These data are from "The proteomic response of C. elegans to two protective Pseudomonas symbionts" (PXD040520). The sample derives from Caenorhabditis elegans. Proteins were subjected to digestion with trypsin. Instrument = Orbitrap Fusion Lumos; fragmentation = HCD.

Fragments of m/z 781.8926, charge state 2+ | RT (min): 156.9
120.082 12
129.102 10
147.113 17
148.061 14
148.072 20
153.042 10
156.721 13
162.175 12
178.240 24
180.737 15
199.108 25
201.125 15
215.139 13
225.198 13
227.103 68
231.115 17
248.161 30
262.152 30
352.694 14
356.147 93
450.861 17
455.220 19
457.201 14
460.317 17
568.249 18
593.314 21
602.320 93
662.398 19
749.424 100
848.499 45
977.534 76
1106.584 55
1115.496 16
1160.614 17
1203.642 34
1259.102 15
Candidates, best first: {"(pyro)-QFTPEEVSAMVLTK": "99%"}
Mods: cyclisation to pyroglutamate on the N-terminus | Calculated monoisotopic mass: 1561.7698 Da | Precursor mass error: +0.5 ppm | Share of listed intensity explained: 75% | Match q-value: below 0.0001 | Taxon: Caenorhabditis elegans | Precursor neutral mass: 1561.771 Da
Annotation:
m/z 147.113: y1
m/z 248.161: y2
m/z 460.317: y4
m/z 662.398: y6
m/z 749.424: y7
m/z 848.499: y8
m/z 977.534: y9
m/z 1106.584: y10
m/z 1203.642: y11
m/z 602.320: y11 2+
m/z 457.201: b4
m/z 129.102: y1-H2O
m/z 593.314: y11-H2O 2+
m/z 568.249: b5-H2O
m/z 231.115: a2
m/z 199.108: internal-TP
m/z 215.139: internal-LT
m/z 227.103: internal-PE
m/z 356.147: internal-PEE
m/z 120.082: imm(F)